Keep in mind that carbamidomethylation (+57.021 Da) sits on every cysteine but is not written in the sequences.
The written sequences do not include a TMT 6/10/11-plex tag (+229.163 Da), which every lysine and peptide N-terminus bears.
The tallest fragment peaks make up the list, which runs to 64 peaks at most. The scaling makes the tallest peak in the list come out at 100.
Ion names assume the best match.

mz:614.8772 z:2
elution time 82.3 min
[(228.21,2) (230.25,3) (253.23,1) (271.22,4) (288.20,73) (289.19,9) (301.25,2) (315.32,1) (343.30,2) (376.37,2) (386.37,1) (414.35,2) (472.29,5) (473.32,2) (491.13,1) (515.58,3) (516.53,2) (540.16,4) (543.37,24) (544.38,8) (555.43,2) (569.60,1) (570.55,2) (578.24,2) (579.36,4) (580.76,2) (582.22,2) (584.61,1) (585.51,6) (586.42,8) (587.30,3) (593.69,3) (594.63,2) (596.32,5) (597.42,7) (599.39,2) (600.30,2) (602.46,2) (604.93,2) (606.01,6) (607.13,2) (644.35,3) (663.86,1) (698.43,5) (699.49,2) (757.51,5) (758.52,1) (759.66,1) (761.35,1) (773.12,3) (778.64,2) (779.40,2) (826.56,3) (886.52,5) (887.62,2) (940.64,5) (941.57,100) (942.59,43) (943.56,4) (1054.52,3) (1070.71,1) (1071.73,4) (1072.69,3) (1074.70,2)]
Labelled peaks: y2-17 271.22, y2 288.20, b1 343.30, b2 472.29, b2 isotope 473.32, b3 585.51, precursor-18^2+ 606.01, y5 644.35, b4 698.43, b4 isotope 699.49, y6 757.51, y6 isotope 758.52, b5 826.56, y7 886.52, y7 isotope 887.62, b6 941.57, b6 isotope 942.59, b7 1054.52
Putative IDs:
1. IEILQDLR - 98%
PTMs: only the fixed ones; Chemical formula: C52[13C]4H98N13[15N]O16; Precursor mass error: +0.7 ppm; Cleavages seen: 7 of 7; Source protein: UvrABC system protein B (uvrB, Q31QS4); Position in protein: 484-491; Measured neutral mass: 1227.740 Da

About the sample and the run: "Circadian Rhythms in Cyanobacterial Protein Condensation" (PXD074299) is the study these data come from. Sampled organism(s): Synechococcus elongatus PCC 7942 = FACHB-805. Recorded for this sample: strain: PCC 7942; time: dawn; extract: soluble supernatant fraction. Proteolysis was carried out with trypsin. The spectra come from Orbitrap Fusion Lumos, and fragmentation was by CID. Expect fragment mass errors of up to 0.5 m/z.